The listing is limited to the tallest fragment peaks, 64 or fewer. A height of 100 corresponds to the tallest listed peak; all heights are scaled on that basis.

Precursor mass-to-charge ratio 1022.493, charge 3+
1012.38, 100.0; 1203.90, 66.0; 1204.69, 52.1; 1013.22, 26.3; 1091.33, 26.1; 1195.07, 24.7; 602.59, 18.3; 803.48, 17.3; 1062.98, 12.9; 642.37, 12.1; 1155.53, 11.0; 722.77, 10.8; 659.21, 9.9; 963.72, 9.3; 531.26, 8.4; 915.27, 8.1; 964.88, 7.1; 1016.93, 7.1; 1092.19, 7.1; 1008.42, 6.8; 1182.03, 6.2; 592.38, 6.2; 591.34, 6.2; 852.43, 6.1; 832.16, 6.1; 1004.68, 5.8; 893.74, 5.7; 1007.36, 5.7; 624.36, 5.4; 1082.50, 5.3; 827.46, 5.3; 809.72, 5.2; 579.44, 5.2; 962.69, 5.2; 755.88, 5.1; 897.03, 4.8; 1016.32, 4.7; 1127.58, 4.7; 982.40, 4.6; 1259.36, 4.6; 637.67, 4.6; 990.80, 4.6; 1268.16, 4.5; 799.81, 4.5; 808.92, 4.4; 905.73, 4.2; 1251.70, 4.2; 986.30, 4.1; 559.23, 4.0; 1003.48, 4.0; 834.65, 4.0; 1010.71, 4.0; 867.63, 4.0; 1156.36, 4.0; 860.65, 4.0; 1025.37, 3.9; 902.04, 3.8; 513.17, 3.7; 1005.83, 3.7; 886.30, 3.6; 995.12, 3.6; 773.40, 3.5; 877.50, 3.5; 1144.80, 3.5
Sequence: no confident match
Precursor neutral mass: 3064.457 Da

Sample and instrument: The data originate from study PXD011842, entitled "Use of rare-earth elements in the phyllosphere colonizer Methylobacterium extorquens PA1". The sample under study is from Methylorubrum extorquens PA1. Protease: trypsin. The fragmentation method was HCD, and the measurements were made on Orbitrap Fusion. Fragment tolerance: 0.5 m/z.